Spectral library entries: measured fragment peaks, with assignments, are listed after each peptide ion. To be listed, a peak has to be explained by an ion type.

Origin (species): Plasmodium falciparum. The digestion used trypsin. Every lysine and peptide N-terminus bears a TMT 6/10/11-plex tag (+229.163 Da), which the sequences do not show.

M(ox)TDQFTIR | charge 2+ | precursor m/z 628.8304
(120.081,6%) = imm F
(158.092,3%) = y1-NH3
(175.119,15%) = y1
(230.170,9%) = intact tag
(271.176,2%) = y2-NH3
(288.202,2%) = y2
(372.224,1%) = y3-NH3
(529.281,13%) = b3-CH4SO
(593.279,2%) = b3
(596.829,100%) = precursor-CH4SO(2+)
(646.366,1%) = y5-H2O
(657.339,6%) = b4-CH4SO
(664.376,15%) = y5
(721.337,2%) = b4
(779.403,11%) = y6
(804.407,4%) = b5-CH4SO
(880.450,4%) = y7
(905.454,5%) = b6-CH4SO
Estimated probability: 0.99

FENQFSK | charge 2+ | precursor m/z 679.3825
(120.081,6%) = imm F
(230.170,100%) = intact tag
(349.243,10%) = a1
(376.275,20%) = y1
(377.238,14%) = b1
(463.307,15%) = y2
(478.287,6%) = a2
(506.281,18%) = b2
(602.318,10%) = b3-H2O
(610.375,12%) = y3
(620.322,13%) = b3
(670.373,4%) = precursor-H2O(2+)
(670.865,14%) = precursor-NH3(2+)
(720.383,7%) = a4
(738.432,6%) = y4
(748.380,14%) = b4
(852.478,15%) = y5
(867.453,6%) = a5
(895.448,11%) = b5
(981.520,10%) = y6
(982.481,4%) = b6
Estimated probability: 0.99

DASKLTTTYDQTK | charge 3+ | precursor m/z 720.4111
(136.075,10%) = imm Y
(230.170,100%) = intact tag
(345.197,17%) = b1
(376.275,27%) = y1
(430.765,8%) = b4(2+)
(477.321,15%) = y2
(487.306,8%) = b5(2+)
(537.831,9%) = b6(2+)
(588.356,16%) = b7(2+)
(605.382,28%) = y3
(638.881,10%) = b8(2+)
(714.733,8%) = precursor-NH3(3+)
(777.923,37%) = b10(2+)
(841.951,9%) = b11(2+)
(883.473,11%) = y5
(908.016,18%) = y12(2+)
(984.526,11%) = y6
(1085.563,9%) = y7
Estimated probability: 0.99

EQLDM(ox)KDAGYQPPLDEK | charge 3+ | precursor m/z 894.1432
(136.075,7%) = imm Y
(230.170,85%) = intact tag
(359.212,15%) = b1
(376.275,37%) = y1
(415.743,8%) = y5(2+)
(423.224,11%) = internal-PPLD
(464.271,44%) = y6(2+)
(487.269,7%) = b2
(505.318,40%) = y2
(620.343,10%) = y3
(667.854,12%) = b7(2+)
(715.383,23%) = b4
(731.877,7%) = b9(2+)
(813.410,9%) = b10(2+)
(830.482,26%) = y5
(872.808,34%) = precursor-CH4SO(3+)
(873.141,100%) = precursor-CH4SO(3+) isotope
(877.443,11%) = b11(2+)
(877.946,13%) = b11(2+) isotope
(927.533,66%) = y6
(1038.562,7%) = y7-NH3
Estimated probability: 0.99

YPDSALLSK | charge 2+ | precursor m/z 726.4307
(136.075,6%) = imm Y
(230.170,100%) = intact tag
(365.238,16%) = a1
(376.275,25%) = y1
(393.233,27%) = b1
(463.306,14%) = y2
(576.391,8%) = y3
(605.311,12%) = b3
(689.475,5%) = y4
(717.426,5%) = precursor-H2O(2+)
(763.383,4%) = b5
(847.541,12%) = y6
(876.464,7%) = b6
(1059.622,25%) = y8
Estimated probability: 0.99